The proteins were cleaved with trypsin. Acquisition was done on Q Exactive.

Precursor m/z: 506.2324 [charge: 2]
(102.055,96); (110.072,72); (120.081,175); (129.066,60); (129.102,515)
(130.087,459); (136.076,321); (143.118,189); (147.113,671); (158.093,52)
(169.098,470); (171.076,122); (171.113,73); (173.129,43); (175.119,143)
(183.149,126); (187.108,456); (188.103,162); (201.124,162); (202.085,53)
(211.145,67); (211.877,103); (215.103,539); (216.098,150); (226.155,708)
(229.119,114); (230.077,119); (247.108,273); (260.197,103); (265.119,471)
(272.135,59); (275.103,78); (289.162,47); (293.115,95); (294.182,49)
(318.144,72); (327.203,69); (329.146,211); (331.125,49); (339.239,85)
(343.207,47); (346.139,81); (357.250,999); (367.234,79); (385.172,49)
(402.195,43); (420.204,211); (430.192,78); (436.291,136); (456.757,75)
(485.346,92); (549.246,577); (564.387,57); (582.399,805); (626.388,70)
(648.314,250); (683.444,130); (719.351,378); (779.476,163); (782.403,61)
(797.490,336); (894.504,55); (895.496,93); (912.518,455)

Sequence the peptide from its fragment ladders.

With a charge of 2+, the precursor at m/z 506.2324 amounts to 1010.450 Da as a neutral molecule.

With water plus a proton (19.018) as the starting point, the y ladder from the C-terminus reads:
y1 175.119: +156.101 = R
y2 289.162: +114.043 = N
y3 420.204: +131.042 = M
y4 549.246: +129.042 = E
y5 648.314: +99.068 = V
y6 719.351: +71.037 = A
Last y -> MH+ (whole peptide): 292.11 = a gap, perhaps E + Y

Together the steps give <gap 292.11>AVEMNR, with each open stretch written as its mass.

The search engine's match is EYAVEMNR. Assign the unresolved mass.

EY accounts for the 292.11 gap (calc. 292.106).
Peptide mass: 1010.449 Da (calculated).

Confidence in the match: almost certain, 99%
Peak labels: y4 = 549.246; a2 = 265.119; y6 = 719.351; imm. Y = 136.076; y5 = 648.314; y3 = 420.204; y1 = 175.119; a1 = 102.055; b2 = 293.115; b3-H2O = 346.139; b2-H2O = 275.103; y2-NH3 = 272.135; y1-NH3 = 158.093; y2 = 289.162; y3-H2O = 402.195